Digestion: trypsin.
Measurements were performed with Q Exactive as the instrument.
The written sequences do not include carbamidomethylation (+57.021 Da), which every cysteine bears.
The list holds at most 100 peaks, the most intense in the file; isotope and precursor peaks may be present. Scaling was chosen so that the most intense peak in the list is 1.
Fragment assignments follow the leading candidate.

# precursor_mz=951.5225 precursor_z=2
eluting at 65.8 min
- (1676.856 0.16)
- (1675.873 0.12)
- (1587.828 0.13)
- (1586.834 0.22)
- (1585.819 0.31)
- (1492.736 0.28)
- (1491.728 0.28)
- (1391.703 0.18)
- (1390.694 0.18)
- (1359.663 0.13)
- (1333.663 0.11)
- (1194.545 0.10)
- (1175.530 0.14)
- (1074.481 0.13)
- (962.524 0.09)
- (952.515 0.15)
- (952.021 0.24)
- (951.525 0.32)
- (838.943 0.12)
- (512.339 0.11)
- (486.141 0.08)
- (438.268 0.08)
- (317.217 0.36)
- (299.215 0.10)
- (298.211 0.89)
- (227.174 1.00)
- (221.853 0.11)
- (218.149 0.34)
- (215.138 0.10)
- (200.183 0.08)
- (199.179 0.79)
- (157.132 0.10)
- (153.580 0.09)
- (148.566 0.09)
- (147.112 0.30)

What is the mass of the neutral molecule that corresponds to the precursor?
Multiplying (m/z − 1.00728) by 2 gives a neutral mass of 1901.030 Da.

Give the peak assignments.
| m/z | ion |
|---|---|
| 147.112 | y1 +K |
| 218.149 | y2 +A |
| 317.217 | y3 +V |
| 962.524 | y8 |
| 1333.663 | y12 |
| 1390.694 | y13 +G |
| 1491.728 | y14 +T |
| 1675.873 | y16 +AI |
| 227.174 | b2 +II |
| 298.211 | b3 +A |
| 512.339 | b5 +IT |
| 1585.819 | b15 |
| 199.179 | a2 |
| 215.138 | int IT |
| 200.183 | a2 isotope |
| 299.215 | b3 isotope |
| 1391.703 | y13 isotope |
| 1492.736 | y14 isotope |
| 1586.834 | b15 isotope |
| 1587.828 | b15 2nd isotope |

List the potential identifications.
IIAITGAQGDRNFLDVAK - high

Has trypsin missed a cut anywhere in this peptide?
1 skipped, after R11.

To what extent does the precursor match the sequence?
The m/z should be 951.5258 in theory, so the error is -3.5 ppm.

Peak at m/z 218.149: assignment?
The ion y2 accounts for m/z 218.149: the last 2 residues (AK), charge 1+.